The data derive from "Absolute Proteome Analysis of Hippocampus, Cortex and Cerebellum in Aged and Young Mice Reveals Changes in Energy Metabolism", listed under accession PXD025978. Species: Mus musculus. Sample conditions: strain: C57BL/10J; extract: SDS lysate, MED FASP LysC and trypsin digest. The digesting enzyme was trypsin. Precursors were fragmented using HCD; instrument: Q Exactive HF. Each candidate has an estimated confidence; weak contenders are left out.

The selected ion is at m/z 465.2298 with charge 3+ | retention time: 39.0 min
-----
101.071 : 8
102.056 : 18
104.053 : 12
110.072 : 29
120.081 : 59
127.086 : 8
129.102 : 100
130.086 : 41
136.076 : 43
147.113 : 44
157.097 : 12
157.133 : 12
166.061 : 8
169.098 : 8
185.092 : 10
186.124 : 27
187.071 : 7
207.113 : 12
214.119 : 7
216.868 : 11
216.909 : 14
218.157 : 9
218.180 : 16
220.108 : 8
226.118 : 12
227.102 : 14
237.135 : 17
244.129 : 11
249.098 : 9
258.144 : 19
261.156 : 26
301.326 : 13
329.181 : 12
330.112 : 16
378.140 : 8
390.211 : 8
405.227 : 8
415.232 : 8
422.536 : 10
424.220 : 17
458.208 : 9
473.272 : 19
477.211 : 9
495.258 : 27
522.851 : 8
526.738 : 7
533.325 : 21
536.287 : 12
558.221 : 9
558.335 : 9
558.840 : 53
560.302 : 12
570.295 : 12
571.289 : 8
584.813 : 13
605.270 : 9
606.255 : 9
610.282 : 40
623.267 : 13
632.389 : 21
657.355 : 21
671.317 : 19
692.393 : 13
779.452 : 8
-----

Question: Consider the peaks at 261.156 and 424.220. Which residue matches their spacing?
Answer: The gap amounts to 163.064; the matching residue is tyrosine (Y) at residue mass 163.063.

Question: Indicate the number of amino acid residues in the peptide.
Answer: It contains 12 residues.

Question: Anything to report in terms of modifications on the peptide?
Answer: None.

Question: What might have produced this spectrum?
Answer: {"NVKPECLDAYNK": 0.99}

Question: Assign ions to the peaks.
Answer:
102.056 → immonium E
129.102 → y1-H2O
130.086 → y1-NH3
136.076 → immonium Y
147.113 → y1
186.124 → a2
214.119 → b2
244.129 → y2-NH3
261.156 → y2
330.112 → PEC internal
424.220 → y3
458.208 → KPEC internal
495.258 → y4
526.738 → y9 2+
558.221 → PECLD internal
610.282 → y5
671.317 → b6

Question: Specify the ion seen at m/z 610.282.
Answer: The peak at m/z 610.282 belongs to y5, i.e. the last 5 residues (DAYNK), charge 1+.

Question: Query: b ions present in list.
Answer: b2 and b6.